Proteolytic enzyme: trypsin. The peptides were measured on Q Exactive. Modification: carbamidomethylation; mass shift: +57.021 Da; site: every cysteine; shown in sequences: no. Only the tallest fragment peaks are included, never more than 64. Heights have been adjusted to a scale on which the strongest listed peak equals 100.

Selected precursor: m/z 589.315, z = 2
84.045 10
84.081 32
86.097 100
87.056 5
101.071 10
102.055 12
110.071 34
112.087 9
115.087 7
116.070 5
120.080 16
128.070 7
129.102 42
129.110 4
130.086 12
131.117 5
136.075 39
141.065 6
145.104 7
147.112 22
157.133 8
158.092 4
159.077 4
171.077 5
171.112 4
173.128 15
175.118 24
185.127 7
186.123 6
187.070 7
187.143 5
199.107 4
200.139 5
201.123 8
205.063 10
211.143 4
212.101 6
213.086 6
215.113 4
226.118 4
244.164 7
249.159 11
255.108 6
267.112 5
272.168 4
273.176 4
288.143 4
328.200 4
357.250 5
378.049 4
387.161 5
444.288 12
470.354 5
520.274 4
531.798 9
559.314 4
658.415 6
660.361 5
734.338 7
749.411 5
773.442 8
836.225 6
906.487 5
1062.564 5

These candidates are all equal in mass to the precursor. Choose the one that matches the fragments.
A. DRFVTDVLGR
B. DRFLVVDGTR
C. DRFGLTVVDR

Pick A, DRFVTDVLGR. Looking at matched b and y ions, we get 7 for A, 3 for B and 3 for C.

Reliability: almost certain
Explained peaks: 86.097 -> imm. L/I, 112.087 -> imm. R-NH3, 120.080 -> imm. F, 129.110 -> imm. R, 158.092 -> y1-NH3, 175.118 -> y1, 215.113 -> y2-NH3, 255.108 -> b2-NH3, 444.288 -> y4, 531.798 -> y9++, 559.314 -> y5, 660.361 -> y6, 734.338 -> b6, 906.487 -> y8